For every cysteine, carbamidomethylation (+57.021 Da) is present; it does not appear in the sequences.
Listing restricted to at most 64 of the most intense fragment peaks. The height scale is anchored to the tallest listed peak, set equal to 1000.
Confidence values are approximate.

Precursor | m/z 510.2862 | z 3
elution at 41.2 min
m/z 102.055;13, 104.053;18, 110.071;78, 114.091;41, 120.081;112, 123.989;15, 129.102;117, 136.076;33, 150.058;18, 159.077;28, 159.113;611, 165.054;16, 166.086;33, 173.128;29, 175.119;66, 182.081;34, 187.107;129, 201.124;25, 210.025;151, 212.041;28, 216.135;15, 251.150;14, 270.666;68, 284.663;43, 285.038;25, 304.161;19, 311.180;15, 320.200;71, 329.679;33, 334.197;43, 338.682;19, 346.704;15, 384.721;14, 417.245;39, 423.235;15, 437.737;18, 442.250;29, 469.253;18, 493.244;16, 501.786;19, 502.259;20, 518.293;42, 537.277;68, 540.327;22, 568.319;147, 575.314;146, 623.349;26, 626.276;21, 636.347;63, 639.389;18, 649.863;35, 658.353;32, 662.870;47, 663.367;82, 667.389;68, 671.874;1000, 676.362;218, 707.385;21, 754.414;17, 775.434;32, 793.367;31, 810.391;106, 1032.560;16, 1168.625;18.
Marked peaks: 175.12 y1+ +R, 304.16 y2+ +E, 417.25 y3+ +L, 518.29 y4+ +T, 575.31 y5+ +G, 676.36 y6+ +T, 338.68 y6++, 775.43 y7+ +V, 1032.56 y10+ +GTV, 623.35 y12++ +GR, 671.87 y13++ +P, 187.11 b2+ +SV, 754.41 b8+, 658.35 y6-H2O+, 329.68 y6-H2O++, 662.87 y13-H2O++, 663.37 y13-NH3++, 537.28 b6-NH3+, 469.25 b10-NH3++, 159.11 a2+, 159.08 internal-GT, 173.13 internal-TV-CO, 201.12 internal-TV, 311.18 internal-PGR, 568.32 internal-PGRGTV, 102.06 imm(E)
Call: SVPGRGTVVTGTLER, 99%
PTMs: none
Formula: C64H113N21O22
Calculated mass: 1527.8369 Da
Precursor error: -0.1 ppm
Explained intensity: 66%
Bond coverage: 10 of 14
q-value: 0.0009
Protein's organism: Homo sapiens
Termini: one end was not made by the enzyme

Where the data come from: The sample originates from Homo sapiens. Recorded for this sample: material: prefrontal cortex, sarkosyl-insoluble filament extract; clinical group: FTLD-TDP type C; extract: sarkosyl-insoluble, chymotrypsin digest; fraction: 3. Proteolytic enzyme: chymotrypsin. Instrument used: Q Exactive Plus. Fragmentation used: HCD.